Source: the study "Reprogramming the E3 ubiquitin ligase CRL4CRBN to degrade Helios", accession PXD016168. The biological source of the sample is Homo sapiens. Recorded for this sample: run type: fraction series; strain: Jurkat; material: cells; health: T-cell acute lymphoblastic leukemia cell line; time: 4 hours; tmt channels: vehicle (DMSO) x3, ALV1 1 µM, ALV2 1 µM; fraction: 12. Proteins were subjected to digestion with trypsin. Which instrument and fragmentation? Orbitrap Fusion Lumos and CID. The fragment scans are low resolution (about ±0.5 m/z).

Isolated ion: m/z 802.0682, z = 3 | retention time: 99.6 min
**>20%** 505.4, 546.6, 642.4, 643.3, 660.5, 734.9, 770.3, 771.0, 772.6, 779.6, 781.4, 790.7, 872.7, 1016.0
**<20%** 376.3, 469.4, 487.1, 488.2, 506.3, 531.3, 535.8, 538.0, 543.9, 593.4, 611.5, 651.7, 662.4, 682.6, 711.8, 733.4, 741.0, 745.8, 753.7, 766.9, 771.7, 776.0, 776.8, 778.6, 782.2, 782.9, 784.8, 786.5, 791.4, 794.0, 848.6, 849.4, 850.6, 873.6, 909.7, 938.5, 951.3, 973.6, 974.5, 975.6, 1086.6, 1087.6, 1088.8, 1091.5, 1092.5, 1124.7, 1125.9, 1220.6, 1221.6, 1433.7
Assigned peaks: y1 (376.3) | y2 (505.4) | y2 M+1 (506.3) | b2 (531.3) | y7++ (543.9) | y8++ (593.4) | y3 (642.4) | b3 (662.4) | b4 (733.4) | b11++ (766.9) | y6 (973.6) | y7 (1086.6) | b7 (1091.5)
Matches:
1. (tmt)-WDMADNEQVLTTEHEK(tmt)	confident
Precursor error: +1.9 ppm | Intensity explained: 16% | From protein: Probable splicing factor YJU2B (YJU2B, P13994) | Residues: 122-137 | Taxon: Homo sapiens